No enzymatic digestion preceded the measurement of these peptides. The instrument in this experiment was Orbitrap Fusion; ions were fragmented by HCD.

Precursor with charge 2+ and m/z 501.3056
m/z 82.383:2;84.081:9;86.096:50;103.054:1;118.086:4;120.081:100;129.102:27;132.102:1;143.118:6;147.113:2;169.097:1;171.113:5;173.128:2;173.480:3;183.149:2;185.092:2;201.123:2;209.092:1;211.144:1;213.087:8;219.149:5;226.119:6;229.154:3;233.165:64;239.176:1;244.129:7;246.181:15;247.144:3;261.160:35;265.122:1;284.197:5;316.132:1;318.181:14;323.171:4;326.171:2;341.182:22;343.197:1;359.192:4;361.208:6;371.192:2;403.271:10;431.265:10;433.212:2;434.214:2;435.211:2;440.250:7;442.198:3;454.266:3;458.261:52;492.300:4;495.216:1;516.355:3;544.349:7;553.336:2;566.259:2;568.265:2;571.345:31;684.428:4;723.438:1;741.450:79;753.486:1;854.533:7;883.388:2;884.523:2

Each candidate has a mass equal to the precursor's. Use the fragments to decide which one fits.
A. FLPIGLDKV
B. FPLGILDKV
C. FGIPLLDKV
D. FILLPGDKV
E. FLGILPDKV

Answer: E

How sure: confident, 99%
Labelled peaks: K-NH3 immonium at 84.08, L/I immonium at 86.10, y1+ at 118.09, F immonium at 120.08, internal LG-CO at 143.12, internal LG at 171.11, internal LP-CO at 183.15, internal PD-CO at 185.09, internal LP at 211.14, internal PD at 213.09, y2-NH3+ at 229.15, a2+ at 233.17, internal DK at 244.13, y2+ at 246.18, b2+ at 261.16, internal LGI at 284.20, b3+ at 318.18, internal LPD at 326.17, internal PDK at 341.18, y3-H2O+ at 343.20, y3+ at 361.21, a4+ at 403.27, b4+ at 431.27, y4-H2O+ at 440.25, internal LPDK at 454.27, y4+ at 458.26, parent-H2O++ at 492.30, a5+ at 516.36, b5+ at 544.35, y5-H2O+ at 553.34, y5+ at 571.35, y6+ at 684.43, y7-H2O+ at 723.44, y7+ at 741.45, y8+ at 854.53, b8+ at 884.52